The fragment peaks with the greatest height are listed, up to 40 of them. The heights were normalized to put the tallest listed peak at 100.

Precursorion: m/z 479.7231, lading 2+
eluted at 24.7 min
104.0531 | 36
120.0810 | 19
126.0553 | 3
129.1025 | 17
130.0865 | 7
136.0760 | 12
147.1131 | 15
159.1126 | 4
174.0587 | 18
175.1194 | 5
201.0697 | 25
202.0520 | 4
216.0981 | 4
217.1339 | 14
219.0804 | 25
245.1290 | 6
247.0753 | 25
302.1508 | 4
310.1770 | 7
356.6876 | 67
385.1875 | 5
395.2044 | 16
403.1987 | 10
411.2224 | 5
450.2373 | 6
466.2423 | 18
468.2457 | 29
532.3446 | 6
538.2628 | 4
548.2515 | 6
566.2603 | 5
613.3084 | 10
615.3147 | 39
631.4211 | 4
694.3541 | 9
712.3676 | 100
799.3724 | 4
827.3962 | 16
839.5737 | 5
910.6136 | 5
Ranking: {"MDPFGTYK": "high, 99%"}
Modifications: none
Elemental formula: C44H63N9O13S
Calculated monoisotopic mass: 957.4266 Da
Matched intensity: 77%
Cleavages seen: 7 of 7
From protein: Coenzyme F420 hydrogenase subunit beta (frcB, Q6LZ12)
Location: 1-8
Organism: Methanococcus maripaludis
Neutral mass: 957.432 Da
Order not shown by the fragments: none
Fragment matches:
ion	m/z
imm. M	104.05
imm. F	120.08
y1-18	129.10
y1-17	130.09
imm. Y	136.08
y1	147.11
int. PF-28	217.13
a2	219.08
int. PF	245.13
b2	247.08
int. PFG	302.15
y2	310.18
y6^2	356.69
int. PFGT	403.20
y3	411.22
y4-18	450.24
y4	468.25
int. PFGTY	566.26
y5	615.31
y6-18	694.35
y6	712.37
y7	827.40

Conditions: Organisms in this study: Nitratidesulfovibrio vulgaris str. Hildenborough and Methanococcus maripaludis S2. Conditions of this sample: treatment: monoculture; material: whole cells; medium: CCMA medium, anaerobic, 37 °C; time: stationary phase. Proteolytic enzyme: trypsin. Acquisition: HCD on Orbitrap Exploris 480.